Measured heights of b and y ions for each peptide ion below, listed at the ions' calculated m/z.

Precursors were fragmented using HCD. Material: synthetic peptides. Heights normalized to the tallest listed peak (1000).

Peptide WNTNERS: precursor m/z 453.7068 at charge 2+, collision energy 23
106.05(12) (y1+)
262.15(76) (y2+)
301.13(220) (b2+)
303.65(13) (y5++)
391.19(96) (y3+)
401.19(37) (b6++)
402.18(50) (b3+)
505.24(287) (y4+)
606.28(1000) (y5+)
720.33(757) (y6+)

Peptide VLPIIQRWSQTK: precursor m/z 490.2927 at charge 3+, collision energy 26
147.11(18) (y1+)
213.16(101) (b2+)
248.16(17) (y2+)
463.25(6) (y4+)
467.25(11) (y7++)
523.79(109) (y8++)
580.33(68) (y9++)
628.86(1000) (y10++)
649.33(6) (y5+)
685.40(16) (y11++)
805.43(2) (y6+)
933.49(12) (y7+)
1046.57(19) (y8+)

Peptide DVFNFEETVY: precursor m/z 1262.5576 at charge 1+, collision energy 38
182.08(45) (y1+)
215.10(1000) (b2+)
362.17(529) (b3+)
476.21(385) (b4+)
623.28(499) (b5+)
752.33(40) (b6+)

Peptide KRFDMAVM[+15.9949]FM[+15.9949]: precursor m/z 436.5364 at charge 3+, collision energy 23
166.05(774) (y1+)
274.15(146) (b4++)
285.20(11) (b2+)
313.12(491) (y2+)
339.67(34) (b5++)
375.19(89) (b6++)
424.73(293) (b7++)
460.16(84) (y3+)
498.24(1000) (b8++)
547.30(51) (b4+)
559.23(53) (y4+)
571.78(699) (b9++)
630.26(30) (y5+)
678.34(31) (b5+)
749.38(60) (b6+)
761.30(19) (y6+)
848.44(56) (b7+)
995.48(73) (b8+)

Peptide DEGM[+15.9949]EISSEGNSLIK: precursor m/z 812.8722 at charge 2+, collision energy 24
147.11(101) (y1+)
245.08(42) (b2+)
260.20(75) (y2+)
302.10(103) (b3+)
373.28(34) (y3+)
449.13(187) (b4+)
460.31(49) (y4+)
574.36(25) (y5+)
578.18(261) (b5+)
588.81(4) (y11++)
631.38(173) (y6+)
662.33(54) (y12++)
690.84(146) (y13++)
691.26(232) (b6+)
755.36(11) (y14++)
760.42(93) (y7+)
778.29(62) (b7+)
847.45(259) (y8+)
865.32(13) (b8+)
934.48(1000) (y9+)
994.37(25) (b9+)
1047.57(262) (y10+)
1051.39(3) (b10+)
1165.43(9) (b11+)
1176.61(201) (y11+)
1252.46(8) (b12+)
1323.65(10) (y12+)
1365.55(14) (b13+)
1380.67(26) (y13+)
1478.63(19) (b14+)

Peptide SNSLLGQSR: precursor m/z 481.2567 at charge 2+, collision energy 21
175.12(98) (y1+)
202.08(608) (b2+)
289.11(369) (b3+)
402.20(243) (b4+)
447.23(1000) (y4+)
515.28(105) (b5+)
560.32(965) (y5+)
673.40(310) (y6+)
760.43(553) (y7+)